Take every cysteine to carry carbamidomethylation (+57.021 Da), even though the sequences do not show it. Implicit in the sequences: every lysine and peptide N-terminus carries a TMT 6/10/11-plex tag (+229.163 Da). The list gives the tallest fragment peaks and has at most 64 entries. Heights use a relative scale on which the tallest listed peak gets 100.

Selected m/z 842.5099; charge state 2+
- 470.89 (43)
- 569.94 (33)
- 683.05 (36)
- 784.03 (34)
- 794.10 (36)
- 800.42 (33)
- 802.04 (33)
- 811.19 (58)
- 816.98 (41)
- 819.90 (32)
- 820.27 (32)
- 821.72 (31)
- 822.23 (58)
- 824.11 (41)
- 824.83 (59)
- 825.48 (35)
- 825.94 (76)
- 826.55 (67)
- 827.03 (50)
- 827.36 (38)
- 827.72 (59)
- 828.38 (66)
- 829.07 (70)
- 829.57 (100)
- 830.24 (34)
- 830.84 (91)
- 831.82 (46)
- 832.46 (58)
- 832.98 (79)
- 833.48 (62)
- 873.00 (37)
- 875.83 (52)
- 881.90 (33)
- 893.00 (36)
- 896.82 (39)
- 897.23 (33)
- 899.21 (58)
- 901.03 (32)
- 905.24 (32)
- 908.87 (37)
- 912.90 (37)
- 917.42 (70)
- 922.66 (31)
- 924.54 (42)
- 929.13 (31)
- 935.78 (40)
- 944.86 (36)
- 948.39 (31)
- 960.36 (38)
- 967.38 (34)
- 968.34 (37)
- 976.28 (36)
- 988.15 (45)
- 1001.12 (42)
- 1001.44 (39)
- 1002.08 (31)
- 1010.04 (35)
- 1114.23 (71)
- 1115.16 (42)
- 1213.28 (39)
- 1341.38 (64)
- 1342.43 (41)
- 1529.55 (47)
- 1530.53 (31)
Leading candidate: LQVLQAQLTWVR
Estimated probability: 95%
Elemental formula: C75[13C]4H131N20[15N]O19
Mass error: +1.1 ppm
Matched intensity: 21%
Bonds covered: 6 of 11
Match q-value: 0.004
Protein match: Macrophage receptor MARCO (MARCO, Q9UEW3)
Protein's organism: Homo sapiens
Residues whose order the peaks leave open: Q7-R12
Ion assignments: 1114.23 (y9), 1341.38 (y11), 833.48 (precursor-18^2), 811.19 (b5), 470.89 (b2), 1115.16 (y9+i), 1001.12 (y8), 1342.43 (y11+i), 1213.28 (y10), 873.00 (y7), 683.05 (b4), 802.04 (y6), 569.94 (b3)

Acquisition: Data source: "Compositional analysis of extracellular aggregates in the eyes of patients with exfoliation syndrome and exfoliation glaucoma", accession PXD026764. The sample was prepared from Homo sapiens. Sample details: material: lens capsule; fraction: 40% acetonitrile elution step. Protein cleavage by trypsin. Precursors were fragmented using CID; instrument: Orbitrap Fusion. MS2 resolution: low (0.5 m/z tolerance).